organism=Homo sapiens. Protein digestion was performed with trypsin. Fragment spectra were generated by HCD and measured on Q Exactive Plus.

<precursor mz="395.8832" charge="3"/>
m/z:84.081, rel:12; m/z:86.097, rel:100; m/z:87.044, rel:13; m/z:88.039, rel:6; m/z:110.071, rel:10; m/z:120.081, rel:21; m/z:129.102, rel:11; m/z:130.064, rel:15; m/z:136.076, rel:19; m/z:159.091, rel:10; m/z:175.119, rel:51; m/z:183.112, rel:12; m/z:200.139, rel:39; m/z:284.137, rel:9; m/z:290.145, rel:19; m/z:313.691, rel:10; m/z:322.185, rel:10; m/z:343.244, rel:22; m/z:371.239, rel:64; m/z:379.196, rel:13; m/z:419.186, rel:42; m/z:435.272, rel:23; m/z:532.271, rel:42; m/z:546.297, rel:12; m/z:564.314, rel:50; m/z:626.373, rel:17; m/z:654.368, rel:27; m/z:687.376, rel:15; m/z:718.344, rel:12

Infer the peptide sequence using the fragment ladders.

Charge 3+ and m/z 395.8832 put the neutral mass of the precursor at 1184.628 Da.

y series, read from the C-terminus, starting from water plus a proton (19.018):
y1 175.119: +156.101 = R
y2 290.145: +115.026 = D
y3 419.186: +129.041 = E
y4 532.271: +113.085 = L/I
y5 718.344: +186.073 = W
MH+ exceeds the last y ion by 467.29, corresponding to a gap that this step does not resolve

Take a proton (1.007) as the start and read the b series from the N-terminus:
b ion 371.239: +370.232 = a gap that this step does not resolve
b ion 654.368: +283.129 = a gap that could be P + W

Joining the ladders at b 371.239 and y 718.344: 97.06 = P

Putting the steps together: [370.232]PWLEDR. This is not a full sequence. L = Leu or Ile.

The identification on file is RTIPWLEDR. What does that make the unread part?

RTI weighs 370.233, for the gap of 370.232.
Peptide mass: 1184.630 Da (calculated).

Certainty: 0.99
Fragment annotation: y1 at 175.12, y2 at 290.15, y3 at 419.19, y4 at 532.27, y5 at 718.34, b3 at 371.24, b5 at 654.37, a3 at 343.24, a5 at 626.37, int PW at 284.14, L/I immonium at 86.10, D immonium at 88.04, W immonium at 159.09